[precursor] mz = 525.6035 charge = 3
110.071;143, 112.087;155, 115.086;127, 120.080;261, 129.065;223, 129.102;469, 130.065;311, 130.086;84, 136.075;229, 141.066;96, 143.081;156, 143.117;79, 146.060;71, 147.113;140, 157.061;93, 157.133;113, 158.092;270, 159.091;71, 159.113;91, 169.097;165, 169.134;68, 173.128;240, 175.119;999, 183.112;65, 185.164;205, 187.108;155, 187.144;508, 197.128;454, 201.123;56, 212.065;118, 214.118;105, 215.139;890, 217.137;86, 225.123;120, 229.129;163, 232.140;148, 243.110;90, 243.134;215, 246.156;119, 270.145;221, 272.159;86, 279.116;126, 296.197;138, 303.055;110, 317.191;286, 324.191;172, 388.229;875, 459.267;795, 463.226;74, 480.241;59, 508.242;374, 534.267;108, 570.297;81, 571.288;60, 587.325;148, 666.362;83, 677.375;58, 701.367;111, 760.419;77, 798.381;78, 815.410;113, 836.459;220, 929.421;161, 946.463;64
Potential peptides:
1. EIVSSIMNNQAAAAR (confident)
Mods: none; Molecular formula: C64H111N21O23S; Share of listed intensity explained: 55%; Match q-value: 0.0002; Organism: Priestia megaterium
Identified fragments: R-NH3 immonium 112.087 | AA-CO internal 115.086 | AA internal 143.081 | y1-NH3 158.092 | VS-CO internal 159.113 | VS-H2O internal 169.097 | SI-CO internal 173.128 | y1 175.119 | SI-H2O internal 183.112 | VS internal 187.108 | SI internal 201.123 | AAA internal 214.118 | a2 215.139 | b2-H2O 225.123 | y2-NH3 229.129 | NQ internal 243.110 | b2 243.134 | y2 246.156 | y3 317.191 | b3-H2O 324.191 | y4 388.229 | y5 459.267 | y6-NH3 570.297 | y6 587.325 | y7 701.367 | y8-NH3 798.381 | y8 815.410 | y9-NH3 929.421

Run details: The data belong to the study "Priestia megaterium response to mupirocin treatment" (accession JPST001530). The sample derives from Priestia megaterium NBRC 15308 = ATCC 14581. Recorded for this sample: strain: NBRC 15308 (ATCC 14581). Enzyme: trypsin. Data were collected on Q Exactive.